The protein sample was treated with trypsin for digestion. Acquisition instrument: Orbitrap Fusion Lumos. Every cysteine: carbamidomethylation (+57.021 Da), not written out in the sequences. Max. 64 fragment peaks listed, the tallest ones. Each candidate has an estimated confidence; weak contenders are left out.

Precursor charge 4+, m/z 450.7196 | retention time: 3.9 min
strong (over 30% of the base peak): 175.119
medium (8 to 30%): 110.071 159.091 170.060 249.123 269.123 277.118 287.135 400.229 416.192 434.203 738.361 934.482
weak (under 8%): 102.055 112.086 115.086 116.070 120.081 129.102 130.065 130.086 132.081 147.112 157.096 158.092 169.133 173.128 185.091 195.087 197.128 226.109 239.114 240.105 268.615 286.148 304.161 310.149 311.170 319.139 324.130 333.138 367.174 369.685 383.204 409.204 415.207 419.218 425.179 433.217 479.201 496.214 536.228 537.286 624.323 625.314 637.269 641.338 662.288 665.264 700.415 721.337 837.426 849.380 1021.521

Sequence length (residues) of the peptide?
Residue count: 16.

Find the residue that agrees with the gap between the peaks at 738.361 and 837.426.
Observed difference: 99.065. Matching residue: valine (V). Residue mass: 99.068.

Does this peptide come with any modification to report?
No reportable modification.

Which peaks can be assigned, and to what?
| m/z | ion |
|---|---|
| 175.119 | y1 +R |
| 400.229 | y3 +PQ |
| 537.286 | y4 +H |
| 624.323 | y5 +S |
| 738.361 | y6 +N |
| 369.685 | y6^2 |
| 837.426 | y7 +V |
| 419.218 | y7^2 |
| 934.482 | y8 +P |
| 1021.521 | y9 +S |
| 721.337 | y13^2 |
| 158.092 | y1-NH3 |
| 286.148 | y2-NH3 |
| 383.204 | y3-NH3 |
| 157.096 | int. PS-CO |
| 169.133 | int. PV-CO |
| 185.091 | int. PS |
| 195.087 | int. HG |
| 197.128 | int. PV |
| 239.114 | int. TH |
| 310.149 | int. ATH |
| 311.170 | int. PVN |
| 324.130 | int. HGE |
| 367.174 | int. ATHG |
| 425.179 | int. THGE |
| 102.055 | imm(E) |
| 110.071 | imm(H) |
| 112.086 | imm(R-NH3) |
| 159.091 | imm(W) |

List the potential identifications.
1. WATHGEPSPVNSHPQR, near certain, 99%

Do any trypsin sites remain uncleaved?
Zero.

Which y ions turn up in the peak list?
y1, y3, y4, y5, y6, y7, y8, y9 and y13.

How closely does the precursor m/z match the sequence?
The mass error is -0.4 ppm, as the calculated m/z is 450.7198.

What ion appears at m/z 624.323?
m/z 624.323 corresponds to y5, i.e. the last 5 residues (SHPQR), charge 1+.